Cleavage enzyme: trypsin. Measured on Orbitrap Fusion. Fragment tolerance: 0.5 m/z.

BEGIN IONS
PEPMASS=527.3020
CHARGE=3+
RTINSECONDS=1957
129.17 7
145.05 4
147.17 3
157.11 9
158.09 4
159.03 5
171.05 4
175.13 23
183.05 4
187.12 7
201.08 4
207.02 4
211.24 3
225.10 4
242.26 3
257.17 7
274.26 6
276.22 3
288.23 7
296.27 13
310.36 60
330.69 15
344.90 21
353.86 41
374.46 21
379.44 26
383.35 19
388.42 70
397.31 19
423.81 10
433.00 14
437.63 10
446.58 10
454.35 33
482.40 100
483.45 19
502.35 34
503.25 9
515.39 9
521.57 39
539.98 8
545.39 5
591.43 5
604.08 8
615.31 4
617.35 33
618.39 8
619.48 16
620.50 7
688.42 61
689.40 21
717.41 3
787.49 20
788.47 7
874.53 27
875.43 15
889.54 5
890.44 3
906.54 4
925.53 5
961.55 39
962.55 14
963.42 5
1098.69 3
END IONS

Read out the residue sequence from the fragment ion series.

The precursor at m/z 527.3020 with charge 3+ has a neutral mass of 1578.884 Da.

y-ion ladder, read starting at the C-terminus, from H2O plus a proton (19.018):
y1 175.13: +156.11 = R
y2 274.26: +99.13 = V
y4 502.35: +228.09 = a gap that could be D + L/I, or E + V, or M + P, or N + N
y5 617.35: +115.00 = D
y6 688.42: +71.07 = A
y7 787.49: +99.07 = V
y8 874.53: +87.04 = S
y9 961.55: +87.02 = S
y10 1098.69: +137.14 = H
From the last y ion to the intact peptide (MH+): 481.20 = a stretch of undetermined residues

b ions in order from the N-terminus, measured from a proton (1.007):
b ion 383.35: +382.34 = a stretch of undetermined residues
b ion 619.48: +236.13 = a gap that could be H + V

Between the cleavages of b 383.35 and y 1098.69, by the precursor mass: 98.86 = V

The steps fix [gap 382.34]VHSSVAD[gap 228.09]VR, where a mass stands for residues that they leave open.

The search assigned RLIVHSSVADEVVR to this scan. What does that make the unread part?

Gap 382.34 -> RLI (382.269)
Gap 228.09 -> EV (228.111)
Whole peptide: calculated 1578.884 Da, measured 1578.884.

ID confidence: very high
Annotation:
a1 129.17
y1-H2O 157.11
y1 175.13
a2 242.26
y2-NH3 257.17
y2 274.26
b5²⁺ 310.36
y6²⁺ or b6-H2O²⁺ 344.90
b6²⁺ 353.86
b3 383.35
b7-H2O²⁺ 388.42
b7²⁺ 397.31
b8²⁺ 446.58
b4 or b9²⁺ 482.40
y4 502.35
y4 M+1 503.25
parent-H2O³⁺ 521.57
b10²⁺ 539.98
y5 617.35
y5 M+1 618.39
b5 619.48
b5 M+1 620.50
y6 688.42
y6 M+1 689.40
y7 787.49
y7 M+1 788.47
y8 874.53
y8 M+1 875.43
y9 961.55
y9 M+1 962.55
y10 1098.69